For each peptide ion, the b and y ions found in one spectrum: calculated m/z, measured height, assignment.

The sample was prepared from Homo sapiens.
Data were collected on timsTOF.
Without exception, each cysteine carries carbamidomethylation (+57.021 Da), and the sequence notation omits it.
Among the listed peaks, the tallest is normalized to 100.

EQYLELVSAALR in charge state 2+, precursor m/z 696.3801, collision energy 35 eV
258.1085 [25] [b2]
359.2401 [30] [y3]
421.1718 [37] [b3]
430.2773 [22] [y4]
517.3093 [47] [y5]
534.2559 [14] [b4]
616.3777 [100] [y6]
663.2985 [21] [b5]
729.4617 [38] [y7]
776.3825 [51] [b6]
858.5043 [81] [y8]
971.5884 [33] [y9]
1033.5200 [27] [b9]
1134.6517 [34] [y10]

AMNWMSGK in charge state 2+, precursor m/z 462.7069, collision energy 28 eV
291.1663 [79] [y3]
422.2068 [47] [y4]
503.2071 [48] [b4]
608.2861 [100] [y5]
722.3290 [89] [y6]
853.3695 [71] [y7]

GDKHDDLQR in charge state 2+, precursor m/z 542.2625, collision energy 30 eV
416.2616 [89] [y3]
531.2885 [71] [y4]
646.3155 [60] [y5]
668.2634 [66] [b6]
781.3475 [84] [b7]
783.3744 [100] [y6]